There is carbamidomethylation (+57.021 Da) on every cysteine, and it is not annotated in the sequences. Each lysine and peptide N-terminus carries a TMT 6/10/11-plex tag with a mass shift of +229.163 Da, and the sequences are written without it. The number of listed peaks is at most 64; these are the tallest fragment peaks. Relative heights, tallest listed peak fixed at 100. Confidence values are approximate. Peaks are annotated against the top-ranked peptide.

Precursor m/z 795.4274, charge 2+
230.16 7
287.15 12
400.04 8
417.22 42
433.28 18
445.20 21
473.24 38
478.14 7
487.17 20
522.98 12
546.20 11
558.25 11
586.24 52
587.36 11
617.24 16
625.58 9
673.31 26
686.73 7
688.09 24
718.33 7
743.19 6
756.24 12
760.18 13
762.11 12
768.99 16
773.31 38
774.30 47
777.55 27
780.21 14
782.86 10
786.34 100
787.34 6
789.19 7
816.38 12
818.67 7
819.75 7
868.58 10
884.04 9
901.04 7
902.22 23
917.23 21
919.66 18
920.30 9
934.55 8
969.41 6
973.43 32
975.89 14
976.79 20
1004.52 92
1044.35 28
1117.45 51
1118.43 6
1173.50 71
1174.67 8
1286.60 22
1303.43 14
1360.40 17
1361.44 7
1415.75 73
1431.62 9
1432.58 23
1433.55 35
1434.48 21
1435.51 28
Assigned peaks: b1 287.15; y3 417.22; a2 445.20; b2 473.24; y4 546.20; a3 558.25; b3 586.24; b3+i 587.36; y5 617.24; b4 673.31; y6 688.09; b5-18 756.24; b5 774.30; precursor-18^2 786.34; y7 816.38; b6 902.22; y8 917.23; b7 973.43; y9 1004.52; b8 1044.35; y10 1117.45; y10+i 1118.43; b9 1173.50; b9+i 1174.67; b10 1286.60; y11 1303.43; b11 1415.75
Likeliest peptide: GWLSTQAAELER (confidence 99%)
Modifications: only the fixed ones; Matched intensity: 64%; Bonds covered: 11 of 11; Source protein: Nestin (Nes, Q6P5H2); Protein positions: 124-135

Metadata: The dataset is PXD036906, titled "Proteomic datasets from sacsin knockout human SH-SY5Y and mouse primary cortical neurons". Sample species: Mus musculus. The digestion used trypsin. Fragmentation method: CID. Fragment m/z values are accurate only to about 0.5.